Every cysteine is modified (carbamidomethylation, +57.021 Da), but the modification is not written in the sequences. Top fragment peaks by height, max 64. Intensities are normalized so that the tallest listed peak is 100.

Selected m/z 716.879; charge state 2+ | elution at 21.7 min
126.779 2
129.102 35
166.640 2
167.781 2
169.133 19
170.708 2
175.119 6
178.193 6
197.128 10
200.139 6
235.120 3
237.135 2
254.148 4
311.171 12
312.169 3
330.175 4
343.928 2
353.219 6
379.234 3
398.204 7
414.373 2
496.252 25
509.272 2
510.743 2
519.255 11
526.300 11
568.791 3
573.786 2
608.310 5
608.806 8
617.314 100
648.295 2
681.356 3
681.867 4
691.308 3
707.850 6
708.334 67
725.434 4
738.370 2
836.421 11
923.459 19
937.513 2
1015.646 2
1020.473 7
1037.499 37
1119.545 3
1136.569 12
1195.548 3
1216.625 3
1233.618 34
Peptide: AKPVNSKPDSAYR
Chance of being right: 99%
Calculated mass: 1431.7470 Da
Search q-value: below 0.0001
Protein's organism: Homo sapiens
Order taken from the database: P8-D9, S10-Y12
Fragment matches: 617.314 (y11²⁺) | 708.334 (y6) | 1037.499 (y9) | 1233.618 (y11) | 496.252 (y4) | 923.459 (y8) | 169.133 (internal PV-CO) | 311.171 (internal PVN) | 1136.569 (y10) | 519.255 (y9²⁺) | 836.421 (y7) | 526.300 (internal PVNSK) | 197.128 (internal PV) | 608.806 (y11-NH3²⁺) | 398.204 (internal PVNS) | 1020.473 (y9-NH3) | 175.119 (y1) | 200.139 (b2) | 608.310 (y11-H2O²⁺) | 330.175 (internal NSK) | 725.434 (b7) | 379.234 (b4-NH3) | 568.791 (y10²⁺) | 681.356 (y12²⁺) | 312.169 (internal NSK-H2O) | 691.308 (y6-NH3) | 1119.545 (y10-NH3) | 937.513 (b9) | 510.743 (y9-NH3²⁺)

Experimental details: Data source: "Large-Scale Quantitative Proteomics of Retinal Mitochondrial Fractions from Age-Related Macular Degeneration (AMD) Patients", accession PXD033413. Source species: Homo sapiens. Digested with trypsin. The mass spectrometer used for acquisition was Orbitrap Fusion Lumos.